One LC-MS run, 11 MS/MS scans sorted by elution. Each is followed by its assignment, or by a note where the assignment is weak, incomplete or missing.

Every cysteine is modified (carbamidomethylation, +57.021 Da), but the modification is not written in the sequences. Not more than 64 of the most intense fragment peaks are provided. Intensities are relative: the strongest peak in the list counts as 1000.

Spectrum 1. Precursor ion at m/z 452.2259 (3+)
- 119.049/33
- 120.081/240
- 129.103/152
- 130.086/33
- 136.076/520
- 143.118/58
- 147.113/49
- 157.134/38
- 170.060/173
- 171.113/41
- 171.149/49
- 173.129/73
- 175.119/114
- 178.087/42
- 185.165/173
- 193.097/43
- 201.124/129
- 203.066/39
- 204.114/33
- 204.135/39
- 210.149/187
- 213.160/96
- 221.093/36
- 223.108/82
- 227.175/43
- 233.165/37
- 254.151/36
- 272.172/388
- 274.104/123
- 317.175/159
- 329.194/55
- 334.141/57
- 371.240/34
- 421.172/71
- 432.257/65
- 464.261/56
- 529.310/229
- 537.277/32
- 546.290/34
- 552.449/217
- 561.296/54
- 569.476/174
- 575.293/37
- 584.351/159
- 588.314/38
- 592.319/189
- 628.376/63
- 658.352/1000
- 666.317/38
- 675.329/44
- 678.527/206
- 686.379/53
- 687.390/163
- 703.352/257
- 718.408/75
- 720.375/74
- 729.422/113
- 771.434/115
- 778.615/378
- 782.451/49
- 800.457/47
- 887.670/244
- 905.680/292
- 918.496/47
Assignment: YSDAFIPEKER
Reliability: 99%
Modifications: none | Theoretical neutral mass: 1353.6565 Da | Error: -0.4 ppm | Bond coverage: 6 of 10 | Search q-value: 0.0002 | Observed mass: 1353.656 Da
Fragment ions:
- 119.049/33 ?
- 120.081/240 Imm-F
- 129.103/152 ?
- 130.086/33 ?
- 136.076/520 Imm-Y
- 143.118/58 ?
- 147.113/49 ?
- 157.134/38 ?
- 170.060/173 ?
- 171.113/41 ?
- 171.149/49 ?
- 173.129/73 ?
- 175.119/114 y1
- 178.087/42 ?
- 185.165/173 ?
- 193.097/43 ?
- 201.124/129 ?
- 203.066/39 ?
- 204.114/33 ?
- 204.135/39 ?
- 210.149/187 ?
- 213.160/96 ?
- 221.093/36 ?
- 223.108/82 a2
- 227.175/43 ?
- 233.165/37 ?
- 254.151/36 ?
- 272.172/388 ?
- 274.104/123 internal-SDA
- 317.175/159 ?
- 329.194/55 ?
- 334.141/57 internal-DAF
- 371.240/34 ?
- 421.172/71 internal-SDAF
- 432.257/65 y3
- 464.261/56 ?
- 529.310/229 ?
- 537.277/32 ?
- 546.290/34 ?
- 552.449/217 ?
- 561.296/54 y4
- 569.476/174 ?
- 575.293/37 ?
- 584.351/159 ?
- 588.314/38 ?
- 592.319/189 ?
- 628.376/63 ?
- 658.352/1000 y5
- 666.317/38 ?
- 675.329/44 ?
- 678.527/206 ?
- 686.379/53 ?
- 687.390/163 ?
- 703.352/257 ?
- 718.408/75 ?
- 720.375/74 ?
- 729.422/113 ?
- 771.434/115 y6
- 778.615/378 ?
- 782.451/49 ?
- 800.457/47 ?
- 887.670/244 ?
- 905.680/292 ?
- 918.496/47 y7

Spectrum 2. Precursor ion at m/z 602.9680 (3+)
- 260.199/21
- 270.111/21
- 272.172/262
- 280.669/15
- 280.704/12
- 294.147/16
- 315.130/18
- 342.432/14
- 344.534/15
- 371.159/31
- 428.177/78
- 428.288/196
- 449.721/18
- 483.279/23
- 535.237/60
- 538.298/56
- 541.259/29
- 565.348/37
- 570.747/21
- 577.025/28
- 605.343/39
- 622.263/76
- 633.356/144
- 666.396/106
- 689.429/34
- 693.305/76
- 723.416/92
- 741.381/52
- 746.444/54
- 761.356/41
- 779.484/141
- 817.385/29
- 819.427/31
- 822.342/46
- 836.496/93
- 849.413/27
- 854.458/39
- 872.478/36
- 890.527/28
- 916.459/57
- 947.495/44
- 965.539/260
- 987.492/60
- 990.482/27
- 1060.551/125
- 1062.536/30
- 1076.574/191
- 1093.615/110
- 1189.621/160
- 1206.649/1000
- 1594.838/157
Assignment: AIEKITESIEASGGNCK
Reliability: 90%
Modifications: only the fixed ones | Theoretical neutral mass: 1805.8829 Da | Error: -0.4 ppm | Bond coverage: 5 of 16 | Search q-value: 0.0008 | Observed mass: 1805.882 Da
Fragment ions:
- 260.199/21 ?
- 270.111/21 ?
- 272.172/262 ?
- 280.669/15 ?
- 280.704/12 ?
- 294.147/16 ?
- 315.130/18 ?
- 342.432/14 ?
- 344.534/15 ?
- 371.159/31 ?
- 428.177/78 ?
- 428.288/196 ?
- 449.721/18 ?
- 483.279/23 ?
- 535.237/60 y5
- 538.298/56 ?
- 541.259/29 ?
- 565.348/37 ?
- 570.747/21 ?
- 577.025/28 ?
- 605.343/39 ?
- 622.263/76 y6
- 633.356/144 ?
- 666.396/106 ?
- 689.429/34 ?
- 693.305/76 y7
- 723.416/92 ?
- 741.381/52 ?
- 746.444/54 ?
- 761.356/41 ?
- 779.484/141 ?
- 817.385/29 ?
- 819.427/31 ?
- 822.342/46 y8
- 836.496/93 ?
- 849.413/27 ?
- 854.458/39 b8-H2O
- 872.478/36 b8
- 890.527/28 ?
- 916.459/57 ?
- 947.495/44 ?
- 965.539/260 ?
- 987.492/60 ?
- 990.482/27 ?
- 1060.551/125 ?
- 1062.536/30 ?
- 1076.574/191 ?
- 1093.615/110 ?
- 1189.621/160 ?
- 1206.649/1000 ?
- 1594.838/157 ?

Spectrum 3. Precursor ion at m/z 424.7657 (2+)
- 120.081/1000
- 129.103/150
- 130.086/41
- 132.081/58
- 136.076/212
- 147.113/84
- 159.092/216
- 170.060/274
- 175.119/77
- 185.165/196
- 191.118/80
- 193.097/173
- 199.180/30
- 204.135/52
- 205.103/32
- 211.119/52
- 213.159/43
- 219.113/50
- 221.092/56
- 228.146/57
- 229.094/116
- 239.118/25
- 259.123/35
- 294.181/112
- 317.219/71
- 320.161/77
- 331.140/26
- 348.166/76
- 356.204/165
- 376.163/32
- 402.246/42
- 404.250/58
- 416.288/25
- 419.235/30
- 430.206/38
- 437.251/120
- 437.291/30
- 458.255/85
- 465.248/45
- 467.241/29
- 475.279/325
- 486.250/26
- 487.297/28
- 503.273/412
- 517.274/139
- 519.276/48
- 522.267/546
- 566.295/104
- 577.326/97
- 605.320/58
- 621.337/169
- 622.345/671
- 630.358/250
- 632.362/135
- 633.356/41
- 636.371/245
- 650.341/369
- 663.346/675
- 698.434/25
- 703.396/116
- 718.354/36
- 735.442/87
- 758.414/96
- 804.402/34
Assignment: IVGYVLGK
Reliability: 90%
Modifications: none | Theoretical neutral mass: 847.5167 Da | Error: +0.1 ppm | Bond coverage: 6 of 7 | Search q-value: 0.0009 | Observed mass: 847.517 Da
Fragment ions:
- 120.081/1000 ?
- 129.103/150 y1-H2O
- 130.086/41 y1-NH3
- 132.081/58 ?
- 136.076/212 Imm-Y
- 147.113/84 y1
- 159.092/216 ?
- 170.060/274 ?
- 175.119/77 ?
- 185.165/196 a2
- 191.118/80 ?
- 193.097/173 ?
- 199.180/30 ?
- 204.135/52 y2
- 205.103/32 ?
- 211.119/52 ?
- 213.159/43 b2
- 219.113/50 ?
- 221.092/56 ?
- 228.146/57 ?
- 229.094/116 ?
- 239.118/25 ?
- 259.123/35 ?
- 294.181/112 ?
- 317.219/71 y3
- 320.161/77 ?
- 331.140/26 ?
- 348.166/76 ?
- 356.204/165 ?
- 376.163/32 ?
- 402.246/42 ?
- 404.250/58 ?
- 416.288/25 y4
- 419.235/30 ?
- 430.206/38 ?
- 437.251/120 ?
- 437.291/30 ?
- 458.255/85 ?
- 465.248/45 ?
- 467.241/29 ?
- 475.279/325 ?
- 486.250/26 ?
- 487.297/28 ?
- 503.273/412 ?
- 517.274/139 ?
- 519.276/48 ?
- 522.267/546 ?
- 566.295/104 ?
- 577.326/97 ?
- 605.320/58 ?
- 621.337/169 ?
- 622.345/671 ?
- 630.358/250 ?
- 632.362/135 ?
- 633.356/41 ?
- 636.371/245 y6
- 650.341/369 ?
- 663.346/675 ?
- 698.434/25 ?
- 703.396/116 ?
- 718.354/36 ?
- 735.442/87 y7
- 758.414/96 ?
- 804.402/34 ?
Further peaks fit a co-eluting peptide: ARQFFVGGNFK (3+), giving b2 228.146, y2 294.181, b3 356.204, y4 465.248, b4 503.273, y5 522.267, y6 621.337, b5 650.341

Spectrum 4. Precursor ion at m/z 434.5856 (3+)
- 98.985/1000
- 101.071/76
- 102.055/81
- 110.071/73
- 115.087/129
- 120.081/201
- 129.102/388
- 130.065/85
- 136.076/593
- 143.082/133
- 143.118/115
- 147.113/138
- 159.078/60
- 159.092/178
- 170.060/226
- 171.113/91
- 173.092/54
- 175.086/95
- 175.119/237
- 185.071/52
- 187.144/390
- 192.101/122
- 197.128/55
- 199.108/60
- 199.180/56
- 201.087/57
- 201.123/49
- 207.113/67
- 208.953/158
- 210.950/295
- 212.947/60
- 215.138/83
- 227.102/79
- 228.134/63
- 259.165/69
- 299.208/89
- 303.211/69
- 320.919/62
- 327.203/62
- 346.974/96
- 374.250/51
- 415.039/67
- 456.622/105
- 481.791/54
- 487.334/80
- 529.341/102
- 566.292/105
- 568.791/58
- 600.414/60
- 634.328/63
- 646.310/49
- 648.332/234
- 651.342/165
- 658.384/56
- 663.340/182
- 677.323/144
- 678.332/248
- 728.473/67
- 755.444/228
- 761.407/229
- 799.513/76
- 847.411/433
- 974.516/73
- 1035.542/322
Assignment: TLLGGVITEDRK
Reliability: 90%
Modifications: none | Theoretical neutral mass: 1300.7351 Da | Error: -0.1 ppm | Bond coverage: 6 of 11 | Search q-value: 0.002 | Observed mass: 1300.735 Da
Fragment ions:
- 98.985/1000 ?
- 101.071/76 ?
- 102.055/81 Imm-E
- 110.071/73 ?
- 115.087/129 ?
- 120.081/201 ?
- 129.102/388 y1-H2O
- 130.065/85 ?
- 136.076/593 ?
- 143.082/133 ?
- 143.118/115 ?
- 147.113/138 y1
- 159.078/60 ?
- 159.092/178 ?
- 170.060/226 ?
- 171.113/91 ?
- 173.092/54 ?
- 175.086/95 ?
- 175.119/237 ?
- 185.071/52 ?
- 187.144/390 a2
- 192.101/122 ?
- 197.128/55 b2-H2O
- 199.108/60 ?
- 199.180/56 ?
- 201.087/57 ?
- 201.123/49 ?
- 207.113/67 ?
- 208.953/158 ?
- 210.950/295 ?
- 212.947/60 ?
- 215.138/83 b2
- 227.102/79 ?
- 228.134/63 ?
- 259.165/69 ?
- 299.208/89 ?
- 303.211/69 y2
- 320.919/62 ?
- 327.203/62 ?
- 346.974/96 ?
- 374.250/51 ?
- 415.039/67 ?
- 456.622/105 ?
- 481.791/54 ?
- 487.334/80 ?
- 529.341/102 ?
- 566.292/105 ?
- 568.791/58 ?
- 600.414/60 ?
- 634.328/63 ?
- 646.310/49 ?
- 648.332/234 y5
- 651.342/165 ?
- 658.384/56 ?
- 663.340/182 ?
- 677.323/144 ?
- 678.332/248 ?
- 728.473/67 ?
- 755.444/228 ?
- 761.407/229 y6
- 799.513/76 ?
- 847.411/433 ?
- 974.516/73 y9
- 1035.542/322 ?

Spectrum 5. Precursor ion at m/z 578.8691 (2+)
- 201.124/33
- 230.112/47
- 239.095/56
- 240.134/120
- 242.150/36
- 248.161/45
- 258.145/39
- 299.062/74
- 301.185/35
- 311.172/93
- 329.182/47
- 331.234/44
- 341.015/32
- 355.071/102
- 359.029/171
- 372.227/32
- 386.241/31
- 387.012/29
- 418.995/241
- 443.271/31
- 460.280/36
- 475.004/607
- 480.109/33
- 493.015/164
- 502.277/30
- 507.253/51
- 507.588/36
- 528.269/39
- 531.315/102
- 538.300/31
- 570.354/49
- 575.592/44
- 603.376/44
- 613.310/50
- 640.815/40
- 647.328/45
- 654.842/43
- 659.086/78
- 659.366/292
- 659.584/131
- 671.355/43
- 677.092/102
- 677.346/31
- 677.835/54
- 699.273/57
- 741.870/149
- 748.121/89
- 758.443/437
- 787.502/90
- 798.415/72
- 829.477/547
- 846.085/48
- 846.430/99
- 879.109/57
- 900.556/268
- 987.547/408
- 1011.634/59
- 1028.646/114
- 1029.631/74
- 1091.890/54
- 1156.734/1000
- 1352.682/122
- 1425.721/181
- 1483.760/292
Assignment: KQLAIELLTK
Reliability: 90%
Modifications: none | Theoretical neutral mass: 1155.7227 Da | Error: +0.8 ppm | Bond coverage: 4 of 9 | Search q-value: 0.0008 | Observed mass: 1155.724 Da
Fragment ions:
- 201.124/33 ?
- 230.112/47 ?
- 239.095/56 ?
- 240.134/120 b2-NH3
- 242.150/36 ?
- 248.161/45 y2
- 258.145/39 ?
- 299.062/74 ?
- 301.185/35 ?
- 311.172/93 ?
- 329.182/47 ?
- 331.234/44 ?
- 341.015/32 ?
- 355.071/102 ?
- 359.029/171 ?
- 372.227/32 ?
- 386.241/31 ?
- 387.012/29 ?
- 418.995/241 ?
- 443.271/31 ?
- 460.280/36 ?
- 475.004/607 ?
- 480.109/33 ?
- 493.015/164 ?
- 502.277/30 ?
- 507.253/51 ?
- 507.588/36 ?
- 528.269/39 ?
- 531.315/102 ?
- 538.300/31 ?
- 570.354/49 parent-NH3++
- 575.592/44 ?
- 603.376/44 y5
- 613.310/50 ?
- 640.815/40 ?
- 647.328/45 ?
- 654.842/43 ?
- 659.086/78 ?
- 659.366/292 ?
- 659.584/131 ?
- 671.355/43 ?
- 677.092/102 ?
- 677.346/31 ?
- 677.835/54 ?
- 699.273/57 ?
- 741.870/149 ?
- 748.121/89 ?
- 758.443/437 ?
- 787.502/90 y7
- 798.415/72 ?
- 829.477/547 ?
- 846.085/48 ?
- 846.430/99 ?
- 879.109/57 ?
- 900.556/268 ?
- 987.547/408 ?
- 1011.634/59 ?
- 1028.646/114 y9
- 1029.631/74 ?
- 1091.890/54 ?
- 1156.734/1000 parent
- 1352.682/122 ?
- 1425.721/181 ?
- 1483.760/292 ?
Further peaks fit a co-eluting peptide: GLSAAVQAEALK (2+), giving b3 258.145, b4 329.182, y3 331.234, y4 460.280, y5 531.315, y7 758.443, y8 829.477, y10 987.547

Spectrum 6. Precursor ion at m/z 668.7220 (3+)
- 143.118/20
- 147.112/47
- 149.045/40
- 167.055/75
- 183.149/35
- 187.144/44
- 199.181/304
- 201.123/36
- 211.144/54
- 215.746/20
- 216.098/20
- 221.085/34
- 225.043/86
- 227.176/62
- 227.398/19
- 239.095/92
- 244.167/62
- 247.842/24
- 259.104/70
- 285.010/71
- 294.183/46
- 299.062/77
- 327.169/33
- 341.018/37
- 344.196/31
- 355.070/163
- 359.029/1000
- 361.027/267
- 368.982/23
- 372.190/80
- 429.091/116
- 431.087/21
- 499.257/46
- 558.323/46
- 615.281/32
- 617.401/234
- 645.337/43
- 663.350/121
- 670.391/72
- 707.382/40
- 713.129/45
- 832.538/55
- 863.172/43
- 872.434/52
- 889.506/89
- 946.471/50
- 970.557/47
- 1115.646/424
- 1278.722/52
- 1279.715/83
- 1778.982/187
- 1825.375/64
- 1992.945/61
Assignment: LISNGIKYPADSKPILFK
Reliability: 90%
Modifications: none | Theoretical neutral mass: 2003.1455 Da | Error: -0.7 ppm | Bond coverage: 7 of 17 | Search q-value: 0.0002 | Observed mass: 2003.144 Da
Fragment ions:
- 143.118/20 ?
- 147.112/47 y1
- 149.045/40 ?
- 167.055/75 ?
- 183.149/35 ?
- 187.144/44 ?
- 199.181/304 a2
- 201.123/36 ?
- 211.144/54 ?
- 215.746/20 ?
- 216.098/20 ?
- 221.085/34 ?
- 225.043/86 ?
- 227.176/62 b2
- 227.398/19 ?
- 239.095/92 ?
- 244.167/62 ?
- 247.842/24 ?
- 259.104/70 internal-SNG
- 285.010/71 ?
- 294.183/46 y2
- 299.062/77 ?
- 327.169/33 ?
- 341.018/37 ?
- 344.196/31 ?
- 355.070/163 ?
- 359.029/1000 ?
- 361.027/267 ?
- 368.982/23 ?
- 372.190/80 internal-ISNG
- 429.091/116 ?
- 431.087/21 ?
- 499.257/46 ?
- 558.323/46 y10++
- 615.281/32 ?
- 617.401/234 y5
- 645.337/43 ?
- 663.350/121 ?
- 670.391/72 ?
- 707.382/40 ?
- 713.129/45 ?
- 832.538/55 y7
- 863.172/43 ?
- 872.434/52 ?
- 889.506/89 b8
- 946.471/50 ?
- 970.557/47 ?
- 1115.646/424 y10
- 1278.722/52 y11
- 1279.715/83 ?
- 1778.982/187 ?
- 1825.375/64 ?
- 1992.945/61 ?

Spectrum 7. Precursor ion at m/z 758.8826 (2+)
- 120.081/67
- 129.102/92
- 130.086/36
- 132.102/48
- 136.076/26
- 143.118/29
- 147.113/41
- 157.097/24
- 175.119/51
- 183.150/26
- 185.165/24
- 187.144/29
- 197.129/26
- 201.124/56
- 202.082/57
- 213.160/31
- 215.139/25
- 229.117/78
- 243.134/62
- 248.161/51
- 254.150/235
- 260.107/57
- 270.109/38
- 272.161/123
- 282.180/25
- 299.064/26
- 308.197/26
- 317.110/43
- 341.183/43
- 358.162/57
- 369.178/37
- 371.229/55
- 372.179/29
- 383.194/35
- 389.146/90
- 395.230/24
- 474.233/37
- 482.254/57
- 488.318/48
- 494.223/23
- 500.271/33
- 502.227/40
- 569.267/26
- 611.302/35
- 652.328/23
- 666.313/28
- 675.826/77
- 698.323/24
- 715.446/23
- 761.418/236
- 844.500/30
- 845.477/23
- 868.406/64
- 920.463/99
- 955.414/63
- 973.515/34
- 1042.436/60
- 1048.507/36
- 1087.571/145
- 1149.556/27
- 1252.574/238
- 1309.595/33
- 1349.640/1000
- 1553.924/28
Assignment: NSDINEENISILR
Reliability: 90%
Modifications: none | Theoretical neutral mass: 1515.7529 Da | Error: -1.5 ppm | Bond coverage: 8 of 12 | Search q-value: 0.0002 | Observed mass: 1515.751 Da
Fragment ions:
- 120.081/67 ?
- 129.102/92 ?
- 130.086/36 ?
- 132.102/48 ?
- 136.076/26 ?
- 143.118/29 ?
- 147.113/41 ?
- 157.097/24 ?
- 175.119/51 y1
- 183.150/26 ?
- 185.165/24 ?
- 187.144/29 ?
- 197.129/26 ?
- 201.124/56 ?
- 202.082/57 b2
- 213.160/31 ?
- 215.139/25 ?
- 229.117/78 ?
- 243.134/62 ?
- 248.161/51 ?
- 254.150/235 ?
- 260.107/57 ?
- 270.109/38 ?
- 272.161/123 ?
- 282.180/25 ?
- 299.064/26 ?
- 308.197/26 ?
- 317.110/43 b3
- 341.183/43 ?
- 358.162/57 ?
- 369.178/37 ?
- 371.229/55 ?
- 372.179/29 ?
- 383.194/35 ?
- 389.146/90 ?
- 395.230/24 ?
- 474.233/37 ?
- 482.254/57 ?
- 488.318/48 y4
- 494.223/23 ?
- 500.271/33 ?
- 502.227/40 ?
- 569.267/26 ?
- 611.302/35 ?
- 652.328/23 ?
- 666.313/28 ?
- 675.826/77 ?
- 698.323/24 ?
- 715.446/23 y6
- 761.418/236 ?
- 844.500/30 y7
- 845.477/23 ?
- 868.406/64 ?
- 920.463/99 ?
- 955.414/63 ?
- 973.515/34 y8
- 1042.436/60 ?
- 1048.507/36 ?
- 1087.571/145 y9
- 1149.556/27 ?
- 1252.574/238 ?
- 1309.595/33 ?
- 1349.640/1000 ?
- 1553.924/28 ?

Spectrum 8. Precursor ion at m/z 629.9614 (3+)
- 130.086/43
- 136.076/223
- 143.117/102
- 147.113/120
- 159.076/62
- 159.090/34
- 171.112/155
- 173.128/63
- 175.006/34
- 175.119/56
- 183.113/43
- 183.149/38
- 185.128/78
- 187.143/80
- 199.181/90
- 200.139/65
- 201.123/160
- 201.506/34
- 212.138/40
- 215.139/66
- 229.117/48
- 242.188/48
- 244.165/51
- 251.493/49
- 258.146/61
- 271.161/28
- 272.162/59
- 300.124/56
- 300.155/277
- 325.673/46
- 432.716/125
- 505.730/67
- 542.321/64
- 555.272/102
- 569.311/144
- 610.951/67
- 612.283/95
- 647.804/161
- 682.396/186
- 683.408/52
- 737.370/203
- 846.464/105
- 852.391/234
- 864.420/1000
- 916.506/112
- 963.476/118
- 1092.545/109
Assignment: ALRNHDGDMVNAIM(+15.99)DLS
Reliability: 90%
Modifications: oxidation on M14 | Theoretical neutral mass: 1886.8615 Da | Error: +0.5 ppm | Bond coverage: 5 of 16 | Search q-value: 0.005 | Observed mass: 1886.862 Da
Fragment ions:
- 130.086/43 ?
- 136.076/223 ?
- 143.117/102 ?
- 147.113/120 ?
- 159.076/62 ?
- 159.090/34 ?
- 171.112/155 ?
- 173.128/63 ?
- 175.006/34 ?
- 175.119/56 ?
- 183.113/43 ?
- 183.149/38 ?
- 185.128/78 b2
- 187.143/80 ?
- 199.181/90 ?
- 200.139/65 ?
- 201.123/160 y2-H2O
- 201.506/34 ?
- 212.138/40 ?
- 215.139/66 ?
- 229.117/48 ?
- 242.188/48 ?
- 244.165/51 ?
- 251.493/49 ?
- 258.146/61 ?
- 271.161/28 ?
- 272.162/59 ?
- 300.124/56 ?
- 300.155/277 ?
- 325.673/46 ?
- 432.716/125 ?
- 505.730/67 b9++
- 542.321/64 ?
- 555.272/102 b10++
- 569.311/144 ?
- 610.951/67 ?
- 612.283/95 b11++
- 647.804/161 b12++
- 682.396/186 ?
- 683.408/52 ?
- 737.370/203 ?
- 846.464/105 ?
- 852.391/234 y15++
- 864.420/1000 ?
- 916.506/112 ?
- 963.476/118 ?
- 1092.545/109 ?

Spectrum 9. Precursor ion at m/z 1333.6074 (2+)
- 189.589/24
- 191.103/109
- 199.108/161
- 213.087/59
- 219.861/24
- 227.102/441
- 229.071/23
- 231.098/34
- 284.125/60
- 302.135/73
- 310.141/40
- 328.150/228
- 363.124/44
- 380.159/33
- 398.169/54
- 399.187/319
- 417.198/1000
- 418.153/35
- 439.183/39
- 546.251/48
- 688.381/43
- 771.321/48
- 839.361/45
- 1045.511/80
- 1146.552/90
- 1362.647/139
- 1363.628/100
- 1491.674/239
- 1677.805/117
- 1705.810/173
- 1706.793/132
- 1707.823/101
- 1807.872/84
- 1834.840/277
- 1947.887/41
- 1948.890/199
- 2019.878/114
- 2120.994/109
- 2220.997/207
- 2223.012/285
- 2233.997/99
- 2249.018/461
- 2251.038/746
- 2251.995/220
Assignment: AIEAFRENNTSEETIENATEPETA
Reliability: 90%
Modifications: none | Theoretical neutral mass: 2665.1991 Da | Error: +0.4 ppm | Bond coverage: 11 of 23 | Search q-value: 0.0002 | Observed mass: 2665.200 Da
Fragment ions:
- 189.589/24 ?
- 191.103/109 y2
- 199.108/161 internal-EP-CO
- 213.087/59 internal-ET-H2O
- 219.861/24 ?
- 227.102/441 internal-EP
- 229.071/23 ?
- 231.098/34 internal-ET
- 284.125/60 ?
- 302.135/73 y3-H2O
- 310.141/40 internal-TEP-H2O
- 328.150/228 internal-TEP
- 363.124/44 ?
- 380.159/33 ?
- 398.169/54 ?
- 399.187/319 y4-H2O
- 417.198/1000 y4
- 418.153/35 ?
- 439.183/39 ?
- 546.251/48 y5
- 688.381/43 b6
- 771.321/48 ?
- 839.361/45 ?
- 1045.511/80 b9
- 1146.552/90 b10
- 1362.647/139 b12
- 1363.628/100 ?
- 1491.674/239 b13
- 1677.805/117 a15
- 1705.810/173 b15
- 1706.793/132 ?
- 1707.823/101 ?
- 1807.872/84 ?
- 1834.840/277 b16
- 1947.887/41 ?
- 1948.890/199 b17
- 2019.878/114 ?
- 2120.994/109 b19
- 2220.997/207 ?
- 2223.012/285 ?
- 2233.997/99 ?
- 2249.018/461 ?
- 2251.038/746 ?
- 2251.995/220 ?

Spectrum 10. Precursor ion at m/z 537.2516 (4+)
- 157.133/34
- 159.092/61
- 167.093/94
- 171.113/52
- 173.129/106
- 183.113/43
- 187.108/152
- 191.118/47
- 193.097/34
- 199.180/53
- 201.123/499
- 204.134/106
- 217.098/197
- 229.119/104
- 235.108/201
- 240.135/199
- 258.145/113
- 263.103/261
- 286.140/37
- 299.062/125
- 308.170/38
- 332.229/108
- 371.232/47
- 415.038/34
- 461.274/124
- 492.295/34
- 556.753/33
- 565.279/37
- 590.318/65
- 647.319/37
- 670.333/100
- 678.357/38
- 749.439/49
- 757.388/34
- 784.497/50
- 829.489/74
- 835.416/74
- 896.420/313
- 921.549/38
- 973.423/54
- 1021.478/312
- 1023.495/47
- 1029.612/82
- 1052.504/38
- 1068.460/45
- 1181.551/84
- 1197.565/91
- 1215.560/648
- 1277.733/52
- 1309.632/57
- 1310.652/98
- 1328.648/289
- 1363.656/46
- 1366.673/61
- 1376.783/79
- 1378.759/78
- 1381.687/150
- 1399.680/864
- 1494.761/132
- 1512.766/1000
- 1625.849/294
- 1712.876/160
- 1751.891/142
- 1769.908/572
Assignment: DVSTFLNWASEPEHDDRK
Reliability: 60%
Observed mass: 2144.977 Da
Fragment ions:
- 157.133/34 ?
- 159.092/61 Imm-W
- 167.093/94 ?
- 171.113/52 ?
- 173.129/106 ?
- 183.113/43 ?
- 187.108/152 a2
- 191.118/47 ?
- 193.097/34 ?
- 199.180/53 ?
- 201.123/499 ?
- 204.134/106 ?
- 217.098/197 ?
- 229.119/104 ?
- 235.108/201 ?
- 240.135/199 ?
- 258.145/113 ?
- 263.103/261 ?
- 286.140/37 ?
- 299.062/125 ?
- 308.170/38 ?
- 332.229/108 ?
- 371.232/47 ?
- 415.038/34 ?
- 461.274/124 ?
- 492.295/34 ?
- 556.753/33 y9++
- 565.279/37 ?
- 590.318/65 ?
- 647.319/37 ?
- 670.333/100 y5
- 678.357/38 ?
- 749.439/49 ?
- 757.388/34 ?
- 784.497/50 ?
- 829.489/74 ?
- 835.416/74 ?
- 896.420/313 y7
- 921.549/38 ?
- 973.423/54 ?
- 1021.478/312 ?
- 1023.495/47 ?
- 1029.612/82 ?
- 1052.504/38 ?
- 1068.460/45 ?
- 1181.551/84 ?
- 1197.565/91 ?
- 1215.560/648 ?
- 1277.733/52 ?
- 1309.632/57 ?
- 1310.652/98 ?
- 1328.648/289 ?
- 1363.656/46 ?
- 1366.673/61 ?
- 1376.783/79 ?
- 1378.759/78 ?
- 1381.687/150 ?
- 1399.680/864 ?
- 1494.761/132 ?
- 1512.766/1000 ?
- 1625.849/294 ?
- 1712.876/160 ?
- 1751.891/142 ?
- 1769.908/572 ?

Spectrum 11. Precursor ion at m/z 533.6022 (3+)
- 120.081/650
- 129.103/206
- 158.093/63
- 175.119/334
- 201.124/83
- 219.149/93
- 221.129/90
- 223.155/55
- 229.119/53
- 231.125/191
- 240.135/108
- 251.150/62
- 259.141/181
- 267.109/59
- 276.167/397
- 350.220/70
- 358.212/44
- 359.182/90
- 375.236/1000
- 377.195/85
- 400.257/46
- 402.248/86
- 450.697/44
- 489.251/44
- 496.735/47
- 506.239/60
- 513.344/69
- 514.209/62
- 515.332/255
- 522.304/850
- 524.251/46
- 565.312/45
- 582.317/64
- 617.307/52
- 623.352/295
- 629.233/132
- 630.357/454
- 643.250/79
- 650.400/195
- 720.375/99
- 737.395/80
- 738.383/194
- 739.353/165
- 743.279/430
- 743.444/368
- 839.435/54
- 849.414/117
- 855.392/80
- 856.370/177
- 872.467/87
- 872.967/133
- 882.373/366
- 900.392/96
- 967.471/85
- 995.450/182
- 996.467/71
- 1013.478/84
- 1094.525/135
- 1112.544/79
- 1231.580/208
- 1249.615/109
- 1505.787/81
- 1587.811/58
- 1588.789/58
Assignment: HGDFGDNIIDLLNR
Reliability: 99%
Modifications: none | Theoretical neutral mass: 1597.7849 Da | Error: -0.1 ppm | Bond coverage: 8 of 13 | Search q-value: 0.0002 | Observed mass: 1597.785 Da
Fragment ions:
- 120.081/650 Imm-F
- 129.103/206 ?
- 158.093/63 y1-NH3
- 175.119/334 y1
- 201.124/83 ?
- 219.149/93 ?
- 221.129/90 ?
- 223.155/55 ?
- 229.119/53 ?
- 231.125/191 ?
- 240.135/108 ?
- 251.150/62 ?
- 259.141/181 ?
- 267.109/59 ?
- 276.167/397 ?
- 350.220/70 ?
- 358.212/44 ?
- 359.182/90 ?
- 375.236/1000 ?
- 377.195/85 ?
- 400.257/46 ?
- 402.248/86 y3
- 450.697/44 ?
- 489.251/44 ?
- 496.735/47 ?
- 506.239/60 ?
- 513.344/69 ?
- 514.209/62 b5
- 515.332/255 y4
- 522.304/850 ?
- 524.251/46 ?
- 565.312/45 ?
- 582.317/64 ?
- 617.307/52 ?
- 623.352/295 ?
- 629.233/132 b6
- 630.357/454 y5
- 643.250/79 ?
- 650.400/195 ?
- 720.375/99 ?
- 737.395/80 ?
- 738.383/194 ?
- 739.353/165 ?
- 743.279/430 b7
- 743.444/368 y6
- 839.435/54 ?
- 849.414/117 ?
- 855.392/80 ?
- 856.370/177 b8
- 872.467/87 ?
- 872.967/133 ?
- 882.373/366 ?
- 900.392/96 ?
- 967.471/85 ?
- 995.450/182 ?
- 996.467/71 ?
- 1013.478/84 ?
- 1094.525/135 ?
- 1112.544/79 ?
- 1231.580/208 ?
- 1249.615/109 ?
- 1505.787/81 ?
- 1587.811/58 ?
- 1588.789/58 ?

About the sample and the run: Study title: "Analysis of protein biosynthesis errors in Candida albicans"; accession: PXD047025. The sample was prepared from Candida albicans. Experimental condition: strain: T0; genotype: wild type; material: cells; medium: YPD; time: exponential phase (OD 1.0-1.5). The digest was prepared with trypsin. The mass spectrometer was Q Exactive.